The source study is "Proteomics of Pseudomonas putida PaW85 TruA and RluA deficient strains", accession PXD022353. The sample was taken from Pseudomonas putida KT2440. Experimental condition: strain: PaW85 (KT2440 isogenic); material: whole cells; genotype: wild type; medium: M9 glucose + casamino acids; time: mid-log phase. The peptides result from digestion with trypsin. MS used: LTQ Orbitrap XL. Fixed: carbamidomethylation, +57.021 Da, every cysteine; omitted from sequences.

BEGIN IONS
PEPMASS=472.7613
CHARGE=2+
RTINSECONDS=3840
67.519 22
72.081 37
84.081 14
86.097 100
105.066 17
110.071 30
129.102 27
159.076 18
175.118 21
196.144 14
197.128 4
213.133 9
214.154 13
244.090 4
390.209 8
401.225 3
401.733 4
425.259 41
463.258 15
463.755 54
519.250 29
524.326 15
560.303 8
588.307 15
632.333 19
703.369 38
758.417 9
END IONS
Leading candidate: QLALENTR - secure
Mods: none
Formula: C39H69N13O14
Calculated monoisotopic mass: 943.5087 Da
Source protein: Tail-specific protease prc (prc, Q88M55)
Order taken from the database: Q1-L2, N6-T7
Fragment matches:
m/z 175.118: y1+ +R
m/z 390.209: y3+ +NT
m/z 519.250: y4+ +E
m/z 632.333: y5+ +L
m/z 703.369: y6+ +A
m/z 214.154: a2+
m/z 463.755: parent-H2O++
m/z 244.090: int EN
m/z 86.097: imm. L/I